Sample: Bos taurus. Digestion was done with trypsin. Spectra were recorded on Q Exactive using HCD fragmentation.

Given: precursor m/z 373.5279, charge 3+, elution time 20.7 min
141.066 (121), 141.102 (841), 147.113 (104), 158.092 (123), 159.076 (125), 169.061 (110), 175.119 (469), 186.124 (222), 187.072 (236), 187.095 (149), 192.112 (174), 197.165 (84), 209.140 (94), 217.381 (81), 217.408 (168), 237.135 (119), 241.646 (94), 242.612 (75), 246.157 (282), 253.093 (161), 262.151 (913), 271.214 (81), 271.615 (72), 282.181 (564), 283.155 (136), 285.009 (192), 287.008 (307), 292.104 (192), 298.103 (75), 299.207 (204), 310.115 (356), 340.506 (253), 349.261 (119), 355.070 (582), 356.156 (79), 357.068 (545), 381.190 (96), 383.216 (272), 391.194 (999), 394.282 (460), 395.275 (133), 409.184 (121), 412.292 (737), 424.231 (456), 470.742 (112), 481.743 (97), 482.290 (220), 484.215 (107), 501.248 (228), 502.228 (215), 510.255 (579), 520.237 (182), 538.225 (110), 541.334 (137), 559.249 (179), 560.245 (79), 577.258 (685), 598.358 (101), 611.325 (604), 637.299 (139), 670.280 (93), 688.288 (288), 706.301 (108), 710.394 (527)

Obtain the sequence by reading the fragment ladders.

At charge 3+, a precursor m/z of 373.5279 gives a neutral mass of 1117.562 Da.

From the C-terminus, the y series, with water plus one proton (19.018) as its origin:
y1 175.119: +156.101 = R
y2 246.157: +71.038 = A
y3 383.216: +137.059 = H
y4 482.290: +99.074 = V
y5 611.325: +129.035 = E
y6 710.394: +99.069 = V
Going from the last y ion to the whole peptide (MH+): 408.18 = a gap of unknown composition

Start at 1.007 (a proton) and follow the b series from the N-terminus:
b ion 409.184: +408.177 = a gap of unknown composition
b ion 637.299: +228.115 = possibly D + L/I, or E + V (order not shown)

Combined: [gap 408.177]VEVHAR. These steps give only the mass of each gap.

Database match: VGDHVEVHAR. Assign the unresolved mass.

VGDH weighs 408.176, for the gap of 408.177.
Calculated mass 1117.563 Da; observed 1117.562 Da.

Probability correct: 99%
Peak labels:
ion	m/z
y1-NH3	158.092
y1	175.119
y3(2+)	192.112
y4(2+)	241.646
y2	246.157
y7(3+)	283.155
internal-GDH	310.115
y9(3+)	340.506
a4	381.190
y3	383.216
b4	409.184
y7(2+)	424.231
y8(2+)	481.743
y4	482.290
y9-H2O(2+)	501.248
y9(2+)	510.255
y5	611.325
b6	637.299
y6	710.394